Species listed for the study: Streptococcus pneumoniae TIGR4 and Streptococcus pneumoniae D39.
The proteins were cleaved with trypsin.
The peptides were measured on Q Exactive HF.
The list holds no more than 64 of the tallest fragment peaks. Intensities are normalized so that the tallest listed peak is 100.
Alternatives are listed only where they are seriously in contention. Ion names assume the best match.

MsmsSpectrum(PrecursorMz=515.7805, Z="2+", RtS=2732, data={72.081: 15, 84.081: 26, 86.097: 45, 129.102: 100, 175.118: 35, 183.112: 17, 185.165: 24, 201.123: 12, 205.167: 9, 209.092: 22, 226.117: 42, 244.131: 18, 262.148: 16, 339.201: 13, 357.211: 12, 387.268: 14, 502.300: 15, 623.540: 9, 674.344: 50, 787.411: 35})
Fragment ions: {"imm V": 72.081, "imm K-NH3": 84.081, "imm L/I": 86.097, "y1+": 175.118, "b2-H2O+": 226.117, "b2+": 244.131, "b3-H2O+": 339.201, "b3+": 357.211, "y3+": 387.268, "y4+": 502.300, "y6+": 674.344}
Proposed sequence: DKLGDDVIR
ID confidence: 0.99
Chemical formula: C43H75N13O16
Calculated monoisotopic mass: 1029.5455 Da
Matched intensity: 54%
Bond coverage: 5 of 8
Taxon: Streptococcus pneumoniae
Precursor neutral mass: 1029.546 Da